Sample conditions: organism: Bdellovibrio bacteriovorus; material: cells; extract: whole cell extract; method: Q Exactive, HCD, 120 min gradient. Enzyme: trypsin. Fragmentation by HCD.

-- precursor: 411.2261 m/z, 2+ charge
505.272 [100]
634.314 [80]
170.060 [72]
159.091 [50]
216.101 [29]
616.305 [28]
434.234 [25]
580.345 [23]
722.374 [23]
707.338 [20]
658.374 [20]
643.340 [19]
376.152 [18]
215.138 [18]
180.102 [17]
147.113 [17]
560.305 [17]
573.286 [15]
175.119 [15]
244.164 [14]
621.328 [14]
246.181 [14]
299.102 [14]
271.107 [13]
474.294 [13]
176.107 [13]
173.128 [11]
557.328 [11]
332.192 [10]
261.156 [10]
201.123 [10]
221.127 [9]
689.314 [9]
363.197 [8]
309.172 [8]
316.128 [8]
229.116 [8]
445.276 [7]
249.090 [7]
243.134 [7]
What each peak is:
  147.113 y1
  246.181 y2
  474.294 y4
  621.328 y5
  722.374 y6
  201.123 b2
  557.328 y5-CH4SO
  658.374 y6-CH4SO
  173.128 a2
Suggested sequence: VTM[+15.9949]VEVK (probable)
Modifications: oxidation on M3; Calculated mass: 820.4364 Da; Precursor mass error: +1.5 ppm; Intensity explained: 16%; Bond coverage: 5 of 6
Another precursor seems to contribute: WEAATSR, charge 2, m/z 410.70; its peaks: y1 175.119, b2 316.128, y3 363.197, y4 434.234, y5 505.272, y6 634.314